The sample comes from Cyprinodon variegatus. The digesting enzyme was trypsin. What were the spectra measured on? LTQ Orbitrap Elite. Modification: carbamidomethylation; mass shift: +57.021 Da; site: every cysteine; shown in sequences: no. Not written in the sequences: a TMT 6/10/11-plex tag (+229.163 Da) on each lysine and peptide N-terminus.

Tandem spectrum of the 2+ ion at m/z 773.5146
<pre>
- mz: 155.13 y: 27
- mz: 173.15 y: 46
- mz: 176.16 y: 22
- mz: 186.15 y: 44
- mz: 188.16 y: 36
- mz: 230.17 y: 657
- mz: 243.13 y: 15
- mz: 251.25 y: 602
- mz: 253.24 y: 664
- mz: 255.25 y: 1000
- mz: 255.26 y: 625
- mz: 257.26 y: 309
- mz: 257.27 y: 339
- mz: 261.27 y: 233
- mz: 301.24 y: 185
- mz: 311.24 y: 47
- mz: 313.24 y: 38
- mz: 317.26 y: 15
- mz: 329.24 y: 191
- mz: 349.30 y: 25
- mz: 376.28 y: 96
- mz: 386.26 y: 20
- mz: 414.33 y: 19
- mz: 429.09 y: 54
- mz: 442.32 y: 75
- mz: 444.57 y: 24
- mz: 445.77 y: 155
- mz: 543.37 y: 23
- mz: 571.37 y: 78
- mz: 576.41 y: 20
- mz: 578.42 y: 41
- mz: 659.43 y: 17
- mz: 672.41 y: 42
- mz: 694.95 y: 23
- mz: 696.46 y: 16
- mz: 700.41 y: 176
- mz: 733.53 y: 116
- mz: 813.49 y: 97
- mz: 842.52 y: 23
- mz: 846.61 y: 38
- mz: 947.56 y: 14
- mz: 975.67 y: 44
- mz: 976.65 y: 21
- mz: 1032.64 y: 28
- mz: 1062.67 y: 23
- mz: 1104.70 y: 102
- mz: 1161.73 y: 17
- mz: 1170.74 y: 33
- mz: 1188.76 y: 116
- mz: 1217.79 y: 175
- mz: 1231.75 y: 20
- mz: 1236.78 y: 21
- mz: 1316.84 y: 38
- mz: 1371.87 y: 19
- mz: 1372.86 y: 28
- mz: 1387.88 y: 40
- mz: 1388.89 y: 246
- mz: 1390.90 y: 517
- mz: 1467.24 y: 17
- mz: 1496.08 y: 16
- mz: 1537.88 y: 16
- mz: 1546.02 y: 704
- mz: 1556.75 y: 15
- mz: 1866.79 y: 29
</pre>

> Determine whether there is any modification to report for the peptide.
No modification to report.

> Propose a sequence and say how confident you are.
1. VIEEIKK, 99%

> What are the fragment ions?
y1 = 376.28, y2 = 733.53, y3 = 846.61, y4 = 975.67, y5 = 1104.70, y6 = 1217.79, b1 = 329.24, b2 = 442.32, b3 = 571.37, b4 = 700.41, b5 = 813.49, b6 = 1170.74, a1 = 301.24, a2 = 414.33, a3 = 543.37, a4 = 672.41, precursor = 1546.02, intact tag = 230.17

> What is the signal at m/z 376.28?
m/z: 376.28 | Ion: y1 | Description: the last residue (K), charge 1+